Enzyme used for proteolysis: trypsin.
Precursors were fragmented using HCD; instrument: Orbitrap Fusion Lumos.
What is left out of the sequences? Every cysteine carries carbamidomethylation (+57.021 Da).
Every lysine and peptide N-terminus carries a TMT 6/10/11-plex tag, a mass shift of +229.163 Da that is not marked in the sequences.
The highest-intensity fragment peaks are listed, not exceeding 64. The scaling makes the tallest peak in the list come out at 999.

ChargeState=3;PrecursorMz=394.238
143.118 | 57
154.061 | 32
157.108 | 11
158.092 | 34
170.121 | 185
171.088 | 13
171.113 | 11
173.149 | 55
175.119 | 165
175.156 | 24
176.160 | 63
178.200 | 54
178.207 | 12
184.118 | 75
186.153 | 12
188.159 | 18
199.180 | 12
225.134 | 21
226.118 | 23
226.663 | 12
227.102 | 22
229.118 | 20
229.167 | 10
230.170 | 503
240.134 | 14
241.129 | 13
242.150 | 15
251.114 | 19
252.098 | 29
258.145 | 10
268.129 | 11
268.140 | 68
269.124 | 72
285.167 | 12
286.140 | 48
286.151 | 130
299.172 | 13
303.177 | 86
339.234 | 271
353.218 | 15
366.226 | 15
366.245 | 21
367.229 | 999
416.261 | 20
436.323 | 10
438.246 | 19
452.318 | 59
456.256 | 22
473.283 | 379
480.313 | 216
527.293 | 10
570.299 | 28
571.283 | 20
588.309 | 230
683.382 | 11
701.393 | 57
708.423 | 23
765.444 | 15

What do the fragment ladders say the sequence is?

With a charge of 3+, the precursor at m/z 394.238 amounts to 1179.692 Da as a neutral molecule.

Take water plus a proton (19.018) as the start and read the y series from the C-terminus:
y1 175.119: +156.101 = R
y2 303.177: +128.058 = Q
y3 416.261: +113.084 = L/I
y4 473.283: +57.022 = G
y5 588.309: +115.026 = D
y6 701.393: +113.084 = L/I
From the last y ion to the intact peptide (MH+): 479.31 = a gap that may be H + L/I, after taking off the terminal +229.16 (this step gives no order)

Reading from the N-terminal end, the b series starts at a proton (1.007):
b1 367.229: +366.222 = H with the terminal +229.16
b2 480.313: +113.084 = L/I
b4 708.423: +228.110 = a gap that may be D + L/I, or E + V, or M + P (this step gives no order)
b5 765.444: +57.021 = G
Remaining mass between the last b ion and MH+ - H2O: 397.24 = a gap, not read here

Calculated mass 1179.693 Da; matched peptide HLLDGIQR. Note that the steps do not separate L from I.

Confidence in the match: very strong
Fragment matches: 143.118 = int. GI-CO | 157.108 = y1-H2O | 158.092 = y1-NH3 | 171.113 = int. GI | 175.119 = y1 | 184.118 = b1++ | 229.118 = int. LD | 230.170 = tag ion | 242.150 = int. IQ | 285.167 = y2-H2O | 286.140 = int. LDG | 286.151 = y2-NH3 | 299.172 = int. GIQ | 303.177 = y2 | 339.234 = a1 | 367.229 = b1 | 416.261 = y3 | 452.318 = a2 | 456.256 = y4-NH3 | 473.283 = y4 | 480.313 = b2 | 570.299 = y5-H2O | 571.283 = y5-NH3 | 588.309 = y5 | 683.382 = y6-H2O | 701.393 = y6 | 708.423 = b4 | 765.444 = b5